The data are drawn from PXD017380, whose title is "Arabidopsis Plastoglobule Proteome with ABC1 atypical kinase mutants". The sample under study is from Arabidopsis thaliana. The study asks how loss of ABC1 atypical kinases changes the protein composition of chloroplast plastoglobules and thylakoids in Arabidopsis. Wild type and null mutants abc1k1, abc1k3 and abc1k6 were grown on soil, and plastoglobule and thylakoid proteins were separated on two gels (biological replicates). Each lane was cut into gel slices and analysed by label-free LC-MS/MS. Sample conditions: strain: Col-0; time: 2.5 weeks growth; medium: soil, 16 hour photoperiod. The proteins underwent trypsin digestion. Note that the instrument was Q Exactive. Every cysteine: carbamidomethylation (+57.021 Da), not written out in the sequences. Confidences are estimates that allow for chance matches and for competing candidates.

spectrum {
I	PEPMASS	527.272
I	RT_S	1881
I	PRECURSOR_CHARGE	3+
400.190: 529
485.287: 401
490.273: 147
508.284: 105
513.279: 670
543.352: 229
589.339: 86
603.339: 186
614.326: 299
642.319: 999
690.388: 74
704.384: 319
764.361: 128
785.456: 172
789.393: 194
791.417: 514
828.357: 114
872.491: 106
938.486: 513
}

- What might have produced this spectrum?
  RENLEFSTDELVK (very high, 99%)

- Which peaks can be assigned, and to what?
  b5 642.32, b4 513.28, b3 400.19, y7 791.42, y8 938.49, a4 485.29, y6 704.38, a5 614.33, b6 789.39, y5 603.34